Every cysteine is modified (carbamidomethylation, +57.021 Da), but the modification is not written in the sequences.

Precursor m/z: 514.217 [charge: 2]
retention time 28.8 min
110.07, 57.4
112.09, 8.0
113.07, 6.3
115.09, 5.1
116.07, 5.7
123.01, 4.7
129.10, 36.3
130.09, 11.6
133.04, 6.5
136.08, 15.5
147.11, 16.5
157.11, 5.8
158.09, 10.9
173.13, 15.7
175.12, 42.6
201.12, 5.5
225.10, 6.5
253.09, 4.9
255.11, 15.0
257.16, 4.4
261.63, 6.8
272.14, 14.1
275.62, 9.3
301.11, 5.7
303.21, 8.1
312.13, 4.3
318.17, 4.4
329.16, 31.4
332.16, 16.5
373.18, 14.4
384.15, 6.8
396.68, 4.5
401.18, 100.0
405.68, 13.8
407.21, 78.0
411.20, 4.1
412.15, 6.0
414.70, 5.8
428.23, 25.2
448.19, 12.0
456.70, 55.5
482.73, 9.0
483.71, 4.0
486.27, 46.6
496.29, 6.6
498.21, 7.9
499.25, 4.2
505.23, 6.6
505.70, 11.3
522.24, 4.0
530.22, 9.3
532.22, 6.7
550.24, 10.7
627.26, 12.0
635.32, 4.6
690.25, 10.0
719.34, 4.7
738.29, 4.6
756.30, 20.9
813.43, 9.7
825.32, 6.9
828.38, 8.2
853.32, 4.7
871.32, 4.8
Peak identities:
y1 +R 175.12
y3 +CY 498.21
y4 +E 627.26
y5 +E 756.30
y6(2+) +R 456.70
b2 +DR 272.14
b3 +E 401.18
b4 +E 530.22
b5 +C 690.25
b6 +Y 853.32
y1-H2O 157.11
y1-NH3 158.09
y5-H2O 738.29
y6-NH3(2+) 448.19
b2-NH3 255.11
b3-NH3 384.15
a3 373.18
a6 825.32
parent-NH3(2+) 505.70
immonium R-NH3 112.09
immonium C(cam) 133.04
immonium Y 136.08
Suggested sequence: DREECYR (prob. 99%)
Mods: only the fixed ones
Molecular formula: C40H62N14O16S
Intensity explained: 42%
Order not shown by the fragments: none

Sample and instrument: Enzyme used for proteolysis: trypsin. For these measurements the instrument was Orbitrap Exploris 480 and fragmentation was done by HCD.